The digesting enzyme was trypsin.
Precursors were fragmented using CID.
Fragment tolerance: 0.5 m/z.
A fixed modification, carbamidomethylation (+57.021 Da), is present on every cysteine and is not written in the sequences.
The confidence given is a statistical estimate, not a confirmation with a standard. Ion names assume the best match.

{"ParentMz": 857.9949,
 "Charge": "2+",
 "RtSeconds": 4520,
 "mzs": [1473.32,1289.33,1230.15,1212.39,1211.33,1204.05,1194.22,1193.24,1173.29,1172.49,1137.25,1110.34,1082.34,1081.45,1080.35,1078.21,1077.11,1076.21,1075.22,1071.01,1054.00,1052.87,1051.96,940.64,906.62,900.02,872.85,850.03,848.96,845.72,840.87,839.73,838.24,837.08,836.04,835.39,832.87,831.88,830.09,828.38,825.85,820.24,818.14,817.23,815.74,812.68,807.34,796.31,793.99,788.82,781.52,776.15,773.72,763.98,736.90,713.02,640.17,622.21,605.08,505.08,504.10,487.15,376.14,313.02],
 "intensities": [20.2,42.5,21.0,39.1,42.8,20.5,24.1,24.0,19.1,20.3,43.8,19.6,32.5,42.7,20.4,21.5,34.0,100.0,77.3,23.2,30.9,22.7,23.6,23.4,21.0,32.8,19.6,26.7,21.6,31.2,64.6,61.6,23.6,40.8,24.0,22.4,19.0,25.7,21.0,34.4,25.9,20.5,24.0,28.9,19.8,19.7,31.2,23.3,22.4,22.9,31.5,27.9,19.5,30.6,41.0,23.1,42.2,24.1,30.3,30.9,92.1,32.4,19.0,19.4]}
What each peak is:
504.10,y4
605.08,y5 +T
1075.22,y9
1289.33,y11 +TL
313.02,b3 +IQA
640.17,b6 +ITL
1110.34,b10
1211.33,b11 +T
622.21,b6-H2O
848.96,parent-H2O^2
505.08,y4+i
1212.39,b11+i
Likeliest peptide: IQAITLPM[Oxidation]ILTPPYK
How sure: 90%
Theoretical neutral mass: 1713.9739 Da
Mass error: +0.8 ppm
Matched intensity: 24%
Cleavages seen: 5 of 14
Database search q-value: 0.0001
Order not shown by the fragments: I1-A3, T5-L6, P7-L10, P12-K15